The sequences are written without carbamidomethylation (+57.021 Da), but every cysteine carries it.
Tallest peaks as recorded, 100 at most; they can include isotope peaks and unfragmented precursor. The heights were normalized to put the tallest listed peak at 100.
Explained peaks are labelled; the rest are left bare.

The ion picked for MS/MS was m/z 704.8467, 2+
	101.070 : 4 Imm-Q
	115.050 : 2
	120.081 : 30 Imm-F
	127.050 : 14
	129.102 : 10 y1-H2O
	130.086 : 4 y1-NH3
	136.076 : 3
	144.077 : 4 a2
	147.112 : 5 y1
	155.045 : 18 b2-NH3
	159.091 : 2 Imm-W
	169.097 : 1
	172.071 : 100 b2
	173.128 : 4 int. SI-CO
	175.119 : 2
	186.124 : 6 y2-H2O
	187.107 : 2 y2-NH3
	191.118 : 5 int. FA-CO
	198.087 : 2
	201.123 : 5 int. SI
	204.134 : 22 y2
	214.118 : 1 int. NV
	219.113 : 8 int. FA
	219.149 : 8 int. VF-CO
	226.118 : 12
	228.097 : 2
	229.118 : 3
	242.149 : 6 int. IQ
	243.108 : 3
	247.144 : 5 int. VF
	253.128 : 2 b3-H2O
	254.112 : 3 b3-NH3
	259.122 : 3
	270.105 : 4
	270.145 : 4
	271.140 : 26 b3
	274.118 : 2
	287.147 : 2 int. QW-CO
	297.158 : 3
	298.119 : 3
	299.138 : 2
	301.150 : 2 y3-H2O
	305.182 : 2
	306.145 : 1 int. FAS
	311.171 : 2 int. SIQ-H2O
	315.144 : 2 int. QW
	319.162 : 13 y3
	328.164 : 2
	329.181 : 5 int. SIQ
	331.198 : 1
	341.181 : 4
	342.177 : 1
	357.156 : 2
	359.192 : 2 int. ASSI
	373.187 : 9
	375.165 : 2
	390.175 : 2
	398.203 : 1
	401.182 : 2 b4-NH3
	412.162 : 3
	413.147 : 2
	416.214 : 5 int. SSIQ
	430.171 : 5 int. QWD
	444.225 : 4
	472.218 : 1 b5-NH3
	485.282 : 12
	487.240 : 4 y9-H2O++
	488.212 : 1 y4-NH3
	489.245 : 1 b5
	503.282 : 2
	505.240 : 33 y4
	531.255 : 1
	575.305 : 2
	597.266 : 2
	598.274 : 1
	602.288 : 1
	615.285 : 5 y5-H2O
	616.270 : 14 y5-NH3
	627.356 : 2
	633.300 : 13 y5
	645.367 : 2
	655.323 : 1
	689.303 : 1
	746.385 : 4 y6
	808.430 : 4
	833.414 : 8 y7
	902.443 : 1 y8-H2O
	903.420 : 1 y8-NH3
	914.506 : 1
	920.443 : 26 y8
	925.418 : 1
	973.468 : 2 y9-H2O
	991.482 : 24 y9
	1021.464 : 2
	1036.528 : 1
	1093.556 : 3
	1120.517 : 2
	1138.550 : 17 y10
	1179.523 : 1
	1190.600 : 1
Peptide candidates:
1) GNVFASSIQWDGK (confident, 99%)
PTMs: none
Chemical formula: C63H93N17O20
Calculated mass: 1407.6783 Da
Error: +0.4 ppm
Share of listed intensity explained: 77%
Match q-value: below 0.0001
Order not shown by the fragments: G1-N2

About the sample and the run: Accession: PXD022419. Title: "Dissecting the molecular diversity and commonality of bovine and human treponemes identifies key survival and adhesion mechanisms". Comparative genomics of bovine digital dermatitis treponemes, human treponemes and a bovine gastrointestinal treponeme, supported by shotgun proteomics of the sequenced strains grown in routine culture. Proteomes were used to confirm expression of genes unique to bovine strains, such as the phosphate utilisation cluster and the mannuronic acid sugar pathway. Conditions of this sample: material: cell pellet. Digestion: trypsin. Measured on Q Exactive.